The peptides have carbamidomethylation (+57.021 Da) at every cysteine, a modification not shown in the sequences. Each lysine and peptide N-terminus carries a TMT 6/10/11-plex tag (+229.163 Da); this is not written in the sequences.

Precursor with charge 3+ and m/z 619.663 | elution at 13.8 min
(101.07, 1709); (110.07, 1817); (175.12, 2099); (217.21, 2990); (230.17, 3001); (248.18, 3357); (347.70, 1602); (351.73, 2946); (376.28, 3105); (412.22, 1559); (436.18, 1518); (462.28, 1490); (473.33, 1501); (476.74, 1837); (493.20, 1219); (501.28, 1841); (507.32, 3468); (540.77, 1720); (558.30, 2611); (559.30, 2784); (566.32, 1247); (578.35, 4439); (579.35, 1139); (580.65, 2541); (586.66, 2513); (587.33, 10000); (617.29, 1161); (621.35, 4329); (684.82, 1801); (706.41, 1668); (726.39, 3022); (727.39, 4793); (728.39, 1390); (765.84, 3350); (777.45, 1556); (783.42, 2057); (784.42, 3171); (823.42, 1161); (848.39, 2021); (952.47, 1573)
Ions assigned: y1 376.28, y2 507.32, y3 578.35, y4 706.41, y5 777.45, b3 566.32, b4^2 347.70, b5^2 412.22, b6 952.47, b6^2 476.74, b7^2 540.77, imm(Q) 101.07, imm(H) 110.07, cleaved tag 230.17
Plausible peptides:
- HQAQEEQAQAMK [0.99]
Mods: only the fixed ones; Formula: C72[13C]8H131N21[15N]2O25S; Matched intensity: 31%; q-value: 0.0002; Taxon: Rattus norvegicus; Order not shown by the fragments: H1-A3

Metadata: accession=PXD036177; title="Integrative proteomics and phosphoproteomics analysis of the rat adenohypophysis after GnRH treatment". The specimen is from Rattus norvegicus. The sample: material: adenohypophysis; multiplexed conditions: negative control and GnRH (gonadorelin) treated. Enzyme used for proteolysis: trypsin. These are HCD spectra acquired on Q Exactive HF.